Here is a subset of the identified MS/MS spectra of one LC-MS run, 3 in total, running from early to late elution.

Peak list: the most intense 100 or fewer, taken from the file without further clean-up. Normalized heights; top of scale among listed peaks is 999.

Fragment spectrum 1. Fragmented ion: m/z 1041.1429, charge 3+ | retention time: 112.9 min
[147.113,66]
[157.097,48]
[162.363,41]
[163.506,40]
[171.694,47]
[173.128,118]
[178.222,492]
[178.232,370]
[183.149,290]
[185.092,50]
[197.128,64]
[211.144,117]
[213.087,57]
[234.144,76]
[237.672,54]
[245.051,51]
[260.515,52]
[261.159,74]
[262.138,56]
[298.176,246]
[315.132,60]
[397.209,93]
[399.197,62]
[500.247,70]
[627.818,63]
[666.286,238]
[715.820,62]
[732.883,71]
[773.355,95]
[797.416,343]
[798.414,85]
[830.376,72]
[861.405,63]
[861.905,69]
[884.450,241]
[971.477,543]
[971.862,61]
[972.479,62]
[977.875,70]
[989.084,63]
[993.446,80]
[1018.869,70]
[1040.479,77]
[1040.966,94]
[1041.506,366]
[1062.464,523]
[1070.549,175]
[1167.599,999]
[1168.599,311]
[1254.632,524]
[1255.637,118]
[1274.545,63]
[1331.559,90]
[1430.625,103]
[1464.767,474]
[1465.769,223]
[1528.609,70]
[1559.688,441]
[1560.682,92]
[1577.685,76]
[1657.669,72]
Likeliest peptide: SLGYHSGAGYS(+79.97)PDGVEPISPVSSPSLTHDK (confidence 0.95)
Peak assignments:
y(11) 1167.599
y(9) 971.477
y(12) 1254.632
b(11)-H3PO4 1062.464
y(14) 1464.767
b(16)-H3PO4 1559.688
y(7) 797.416
y(11) M+1 1168.599
int PI-CO 183.149
int PIS 298.176
y(8) 884.450
b(14)-H3PO4++ 666.286
y(14) M+1 1465.769
y(10) 1070.549
a(2) 173.128
y(12) M+1 1255.637
int PI 211.144
b(28)++ 1430.625
b(8) 773.355
b(16)-H3PO4 M+1 1560.682
b(14)-H3PO4 1331.559
y(7) M+1 798.414
b(10) 993.446
b(16) 1657.669
b(9) 830.376
y(14)++ 732.883
b(15) 1528.609
y(4) 500.247
y(1) 147.113
int PV 197.128
y(12)++ 627.818
b(13)-H3PO4 1274.545
b(15)-H3PO4++ 715.820
y(3) 399.197
y(9) M+1 972.479
int PD 213.087
y(2) 262.138
int SP 185.092
int GV 157.097

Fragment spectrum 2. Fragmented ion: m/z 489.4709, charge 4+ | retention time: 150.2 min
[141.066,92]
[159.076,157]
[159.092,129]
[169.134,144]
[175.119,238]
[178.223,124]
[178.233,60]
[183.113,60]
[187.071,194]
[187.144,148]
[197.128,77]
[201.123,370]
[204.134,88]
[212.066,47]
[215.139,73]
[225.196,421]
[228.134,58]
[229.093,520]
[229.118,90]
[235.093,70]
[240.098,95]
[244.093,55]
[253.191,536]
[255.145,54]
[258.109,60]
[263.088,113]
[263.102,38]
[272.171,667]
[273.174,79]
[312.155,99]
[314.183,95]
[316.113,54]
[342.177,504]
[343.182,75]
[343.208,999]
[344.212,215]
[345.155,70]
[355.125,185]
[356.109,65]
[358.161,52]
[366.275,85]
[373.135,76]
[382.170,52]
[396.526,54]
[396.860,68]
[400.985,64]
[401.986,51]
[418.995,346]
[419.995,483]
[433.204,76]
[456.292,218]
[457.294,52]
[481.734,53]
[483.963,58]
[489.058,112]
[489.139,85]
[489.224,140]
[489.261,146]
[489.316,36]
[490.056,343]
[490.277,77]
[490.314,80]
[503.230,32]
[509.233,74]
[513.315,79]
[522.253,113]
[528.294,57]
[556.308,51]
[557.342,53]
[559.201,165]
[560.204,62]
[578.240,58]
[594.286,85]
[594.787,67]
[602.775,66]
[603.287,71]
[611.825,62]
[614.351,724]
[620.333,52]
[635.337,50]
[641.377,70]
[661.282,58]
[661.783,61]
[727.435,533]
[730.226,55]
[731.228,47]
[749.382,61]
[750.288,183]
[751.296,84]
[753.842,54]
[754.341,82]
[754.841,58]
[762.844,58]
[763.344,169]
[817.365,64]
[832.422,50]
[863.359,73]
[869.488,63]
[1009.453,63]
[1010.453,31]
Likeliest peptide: GEEQDFPVDLEDTIAPR with an aluminium ion in place of three protons (+23.958 Da); the site is not settled (confidence 0.90)
Peak assignments:
y(3) 343.208
y(2) 272.171
y(1) 175.119
y(4) 456.292
y(3) M+1 344.212
b(2) 187.071
a(2) 159.076
int PVD 312.155
y(2) M+1 273.174
b(6) 730.226
b(3) 316.113
y(2)-NH3 255.145
y(5) 557.342
int DLE 358.161
y(4) M+1 457.294
b(6) M+1 731.228

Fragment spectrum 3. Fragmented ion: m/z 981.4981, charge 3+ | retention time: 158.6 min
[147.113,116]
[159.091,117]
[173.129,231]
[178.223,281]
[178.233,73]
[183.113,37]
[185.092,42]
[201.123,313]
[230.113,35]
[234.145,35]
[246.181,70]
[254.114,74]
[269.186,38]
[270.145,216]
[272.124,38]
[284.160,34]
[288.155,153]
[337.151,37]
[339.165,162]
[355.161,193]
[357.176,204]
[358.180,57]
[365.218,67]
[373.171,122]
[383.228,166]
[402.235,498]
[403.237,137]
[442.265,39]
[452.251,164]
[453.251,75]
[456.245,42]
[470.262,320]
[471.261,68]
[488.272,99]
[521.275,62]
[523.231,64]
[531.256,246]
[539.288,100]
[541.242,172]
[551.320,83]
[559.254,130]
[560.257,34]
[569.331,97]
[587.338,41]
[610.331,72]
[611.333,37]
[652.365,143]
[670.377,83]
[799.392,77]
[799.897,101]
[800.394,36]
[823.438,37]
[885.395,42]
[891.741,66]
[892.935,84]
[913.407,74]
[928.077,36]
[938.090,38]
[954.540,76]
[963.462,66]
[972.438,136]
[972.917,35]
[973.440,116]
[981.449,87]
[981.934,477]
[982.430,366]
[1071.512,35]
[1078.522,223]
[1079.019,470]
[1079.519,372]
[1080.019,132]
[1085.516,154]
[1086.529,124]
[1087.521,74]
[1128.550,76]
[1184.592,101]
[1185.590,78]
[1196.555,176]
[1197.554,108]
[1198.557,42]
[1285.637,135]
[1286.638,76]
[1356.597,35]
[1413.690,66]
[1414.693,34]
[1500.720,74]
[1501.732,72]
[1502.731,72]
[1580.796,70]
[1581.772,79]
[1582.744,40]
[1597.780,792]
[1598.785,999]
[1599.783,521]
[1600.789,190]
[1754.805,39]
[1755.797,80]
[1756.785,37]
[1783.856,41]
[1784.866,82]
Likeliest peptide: SLSSLVTVPSSTWPSQTVIC(+45.99)NVAHPASK (confidence 0.99)
Peak assignments:
y(15) M+1 1598.785
y(15) 1597.780
y(15) M+2 1599.783
y(4) 402.235
y(20)++ M+1 1079.019
y(20)++ M+2 1079.519
b(5)-H2O 470.262
b(2) 201.123
a(2) 173.129
y(20)++ 1078.522
y(5)++ 270.145
b(4)-H2O 357.176
y(15) M+3 1600.789
y(10) 1085.516
b(3) 288.155
y(4) M+1 403.237
y(9) 972.438
y(12) 1285.637
y(20)++ M+3 1080.019
int PSSTW 559.254
y(10) M+1 1086.529
int PSST 373.171
Imm-W 159.091
y(1) 147.113
y(9) M+1 973.440
y(15)++ M+1 799.897
y(11) 1184.592
y(5) 539.288
b(5) 488.272
b(6)-H2O 569.331
b(7)-H2O 670.377
y(16) M+1 1784.866
y(11) M+1 1185.590
y(15)++ 799.392
y(12) M+1 1286.638
int PSS-H2O 254.114
y(14) 1500.720
y(6) 610.331
y(14) M+1 1501.732
y(14) M+2 1502.731
b(5)-H2O M+1 471.261
y(13) 1413.690
y(5)-H2O 521.275
b(4)-H2O M+1 358.180
int PS 185.092
y(16) 1783.856
b(6) 587.338
int QTVI 442.265
int PSS 272.124
y(8) 823.438
b(2)-H2O 183.113
y(6) M+1 611.333
y(15)++ M+2 800.394
int QT 230.113
y(2) 234.145
int VPS 284.160
int PSSTW M+1 560.257
y(13) M+1 1414.693

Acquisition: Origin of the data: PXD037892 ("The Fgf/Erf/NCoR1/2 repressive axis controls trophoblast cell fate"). The sample is from Mus musculus. Sample conditions: strain: TSGFP trophoblast stem cell line; material: trophoblast stem cells; genotype: Tbl1x-3xFlag overexpression; treatment: PD0325901; dose: 3 µM; extract: anti-FLAG co-immunoprecipitation of nuclear extract, on-bead digest; method: Orbitrap Fusion Lumos. Protein digestion was performed with trypsin. Fragmented by HCD.